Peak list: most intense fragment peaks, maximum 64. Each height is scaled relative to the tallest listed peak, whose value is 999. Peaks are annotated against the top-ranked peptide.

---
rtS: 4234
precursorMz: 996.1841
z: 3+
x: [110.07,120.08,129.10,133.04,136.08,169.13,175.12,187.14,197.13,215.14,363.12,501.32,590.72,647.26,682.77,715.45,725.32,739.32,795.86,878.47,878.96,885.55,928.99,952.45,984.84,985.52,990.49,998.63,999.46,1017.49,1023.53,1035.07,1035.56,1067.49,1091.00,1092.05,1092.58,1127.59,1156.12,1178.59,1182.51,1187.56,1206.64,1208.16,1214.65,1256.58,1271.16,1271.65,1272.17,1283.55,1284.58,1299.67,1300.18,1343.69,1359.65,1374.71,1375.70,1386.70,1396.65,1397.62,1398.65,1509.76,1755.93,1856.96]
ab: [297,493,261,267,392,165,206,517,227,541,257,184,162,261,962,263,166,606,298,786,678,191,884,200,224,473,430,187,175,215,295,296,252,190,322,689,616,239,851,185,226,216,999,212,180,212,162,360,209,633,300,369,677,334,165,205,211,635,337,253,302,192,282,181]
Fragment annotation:
m/z 110.07: imm(H)
m/z 120.08: imm(F)
m/z 133.04: imm(C(cam))
m/z 175.12: y1
m/z 187.14: a2
m/z 197.13: b2-H2O
m/z 215.14: b2
m/z 501.32: y4
m/z 715.45: y6
m/z 878.47: y15++
m/z 885.55: y8
m/z 928.99: y16++
m/z 985.52: y17++
m/z 990.49: precursor-NH3+++
m/z 998.63: y9
m/z 999.46: b11-H2O
m/z 1017.49: b11
m/z 1035.07: y18++
m/z 1127.59: y20++
m/z 1156.12: y21++
m/z 1206.64: y22++
m/z 1271.16: y23++
m/z 1299.67: y24++
m/z 1300.18: b25++
m/z 1386.70: y26++
m/z 1755.93: y15
m/z 1856.96: y16
Possible sequences: {"LTSSGETGANVITPFHC[Carbamidomethyl]TDLGITILVNR": "confident"}
Formula: C129H212N36O43S
Error: +2.5 ppm
Share of listed intensity explained: 48%
Cleavages seen: 16 of 27

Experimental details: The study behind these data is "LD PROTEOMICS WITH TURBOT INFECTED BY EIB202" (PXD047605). Sample organism: Scophthalmus maximus. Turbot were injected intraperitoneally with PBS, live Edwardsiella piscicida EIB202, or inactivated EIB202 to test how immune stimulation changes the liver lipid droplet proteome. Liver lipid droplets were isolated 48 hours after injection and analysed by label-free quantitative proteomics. Conditions of this sample: material: liver lipid droplets; time: 48 hours post-injection; treatment: PBS injection (control). The digesting enzyme was trypsin. Instrument: Q Exactive HF, HCD.